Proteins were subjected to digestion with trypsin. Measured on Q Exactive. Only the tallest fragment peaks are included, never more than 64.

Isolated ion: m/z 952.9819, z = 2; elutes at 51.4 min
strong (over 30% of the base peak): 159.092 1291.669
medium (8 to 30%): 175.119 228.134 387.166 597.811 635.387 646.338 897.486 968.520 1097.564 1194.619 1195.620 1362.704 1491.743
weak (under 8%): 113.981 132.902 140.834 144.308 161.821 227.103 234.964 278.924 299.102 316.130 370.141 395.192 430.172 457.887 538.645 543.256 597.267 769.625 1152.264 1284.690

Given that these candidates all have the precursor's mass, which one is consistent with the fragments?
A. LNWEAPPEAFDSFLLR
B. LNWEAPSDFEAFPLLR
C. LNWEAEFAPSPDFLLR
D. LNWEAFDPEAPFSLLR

Candidate A. Looking at matched b and y ions, we get 13 for A, 9 for B, 7 for C and 8 for D.

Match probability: 99%
Peak annotations:
159.092,Imm-W
175.119,y1+
227.103,PE internal
228.134,b2+
316.130,WE internal
387.166,WEA internal
395.192,EAPP internal
430.172,NWE internal
543.256,b4+
597.267,b5-NH3+
597.811,y10++
635.387,y5+
646.338,y11++
897.486,y7+
968.520,y8+
1097.564,y9+
1194.619,y10+
1195.620,y10+ isotope
1291.669,y11+
1362.704,y12+
1491.743,y13+